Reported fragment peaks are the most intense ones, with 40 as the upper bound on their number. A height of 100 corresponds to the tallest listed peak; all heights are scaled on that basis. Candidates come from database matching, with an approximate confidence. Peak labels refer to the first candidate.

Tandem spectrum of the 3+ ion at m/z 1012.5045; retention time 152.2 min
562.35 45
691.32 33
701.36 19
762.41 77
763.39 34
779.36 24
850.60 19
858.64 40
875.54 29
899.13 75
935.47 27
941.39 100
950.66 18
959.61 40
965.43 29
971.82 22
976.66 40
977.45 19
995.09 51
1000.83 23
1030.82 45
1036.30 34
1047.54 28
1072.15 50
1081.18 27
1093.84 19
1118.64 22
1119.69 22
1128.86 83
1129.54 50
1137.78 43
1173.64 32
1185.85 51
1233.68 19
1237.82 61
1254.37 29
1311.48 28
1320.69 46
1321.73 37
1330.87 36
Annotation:
  562.35 y2 +WK(+229.16)
  691.32 y3 +E
  762.41 y4 +A
  875.54 y5 +I
  976.66 y6 +T
  1047.54 y7 +A
  1118.64 y8 +A
  1233.68 y9 +D
  971.82 y16 2+
  1036.30 y17 2+ +E
  1093.84 y18 2+ +D
  1129.54 y19 2+ +A
  1185.85 y20 2+ +L
  1254.37 y21 2+ +H
  1311.48 y22 2+ +N
  941.39 y24 3+ +TV
  779.36 b7
  965.43 b9 +AD
  959.61 b18 2+
  995.09 b19 2+ +A
  1030.82 b20 2+ +A
  1081.18 b21 2+ +T
  1137.78 b22 2+ +I
  1237.82 b24 2+ +AE
  1330.87 b25 2+ +W
  950.66 b18-H2O 2+
  1072.15 b21-H2O 2+
  858.64 y14 2+ or b16 2+
  1320.69 y10 or b12
  763.39 y4 13C
Top candidate: VDTVNHLADELINSGHSDAATIAEWK(+229.16) [90%]
PTMs: a TMT 6/10/11-plex tag on K26; Elemental formula: C129[13C]4H208N35[15N]O45; Monoisotopic mass: 3034.5199 Da; Mass error: -9.3 ppm; Share of listed intensity explained: 77%; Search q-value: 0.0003; Protein: Spectrin beta chain, non-erythrocytic 1 (SPTBN1, Q01082); Location: 1755-1780; Organism: Homo sapiens; Order not shown by the fragments: V1-D2, T3-V4, L11-S17

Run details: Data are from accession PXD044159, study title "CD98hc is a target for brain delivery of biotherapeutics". Species of origin: Homo sapiens. The proteins were cleaved with trypsin. Mass spectrometer Orbitrap Fusion, fragmentation CID. Low-resolution MS/MS; allow 0.5 m/z on fragment masses.